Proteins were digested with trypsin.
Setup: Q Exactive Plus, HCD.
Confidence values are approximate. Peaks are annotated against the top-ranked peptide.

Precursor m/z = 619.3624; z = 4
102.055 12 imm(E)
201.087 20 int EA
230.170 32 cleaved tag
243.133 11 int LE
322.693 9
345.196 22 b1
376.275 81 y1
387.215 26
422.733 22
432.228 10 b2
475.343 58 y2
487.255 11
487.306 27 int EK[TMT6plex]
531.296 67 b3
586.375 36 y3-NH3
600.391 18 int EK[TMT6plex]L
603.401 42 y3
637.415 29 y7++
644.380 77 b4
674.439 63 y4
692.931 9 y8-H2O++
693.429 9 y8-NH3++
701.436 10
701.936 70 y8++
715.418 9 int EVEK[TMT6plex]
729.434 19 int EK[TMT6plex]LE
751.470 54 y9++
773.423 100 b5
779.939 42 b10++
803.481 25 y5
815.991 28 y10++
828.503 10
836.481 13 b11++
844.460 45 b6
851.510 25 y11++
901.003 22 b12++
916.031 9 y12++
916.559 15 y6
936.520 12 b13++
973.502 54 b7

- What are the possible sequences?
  {"[TMT6plex]-N[Deamidated]SVLEAEVEK[TMT6plex]LEAQVK[TMT6plex]": "99%"}

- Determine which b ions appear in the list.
  b1, b2, b3, b4, b5, b6, b7, b10, b11, b12 and b13.

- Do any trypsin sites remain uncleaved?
  missed=1; after K10.

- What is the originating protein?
  Putative tropomyosin protein (CTHT_0027890, G0S7E8, Chaetomium thermophilum), residues 50 to 65.

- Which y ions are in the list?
  y1, y2, y3, y4, y5, y6, y7, y8, y9, y10, y11 and y12.